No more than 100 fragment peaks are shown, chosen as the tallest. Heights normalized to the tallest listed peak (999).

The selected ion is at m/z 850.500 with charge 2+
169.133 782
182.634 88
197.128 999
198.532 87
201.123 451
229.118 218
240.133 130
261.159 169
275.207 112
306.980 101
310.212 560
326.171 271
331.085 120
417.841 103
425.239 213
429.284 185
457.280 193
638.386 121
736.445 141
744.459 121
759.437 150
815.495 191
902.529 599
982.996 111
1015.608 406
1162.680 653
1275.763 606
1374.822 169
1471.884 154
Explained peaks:
* 275.207 = y2 +KK
* 744.459 = y6
* 815.495 = y7 +A
* 902.529 = y8 +S
* 1015.608 = y9 +L
* 1162.680 = y10 +F
* 1275.763 = y11 +I
* 638.386 = y11²⁺
* 1374.822 = y12 +V
* 1471.884 = y13 +P
* 736.445 = y13²⁺
* 229.118 = b2 +DI
* 326.171 = b3 +P
* 425.239 = b4 +V
* 201.123 = a2
* 169.133 = int PV-CO
* 197.128 = int PV
* 261.159 = int IF
* 310.212 = int IPV
* 457.280 = int PVIF
Potential peptides: {"DIPVIFLSALNIEKK": "99%"}
PTMs: none
Calculated monoisotopic mass: 1698.9920 Da
Backbone bonds with an ion: 9 of 14
Protein match: histidine kinase (Fjoh_3355, A5FEK5)
Protein's organism: Flavobacterium johnsoniae
Observed mass: 1698.985 Da
Residues the ladder does not order: D1-I2, L10-E13

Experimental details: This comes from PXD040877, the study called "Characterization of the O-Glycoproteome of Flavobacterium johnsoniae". This sample is of Flavobacterium johnsoniae UW101 origin. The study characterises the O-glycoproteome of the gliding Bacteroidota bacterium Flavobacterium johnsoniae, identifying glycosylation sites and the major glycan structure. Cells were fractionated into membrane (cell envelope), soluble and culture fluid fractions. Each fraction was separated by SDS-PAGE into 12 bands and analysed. Recorded for this sample: strain: UW101; extract: SDS-PAGE gel bands, trypsin digest. Digestion of the proteins employed trypsin. Instrument: Orbitrap Fusion Lumos.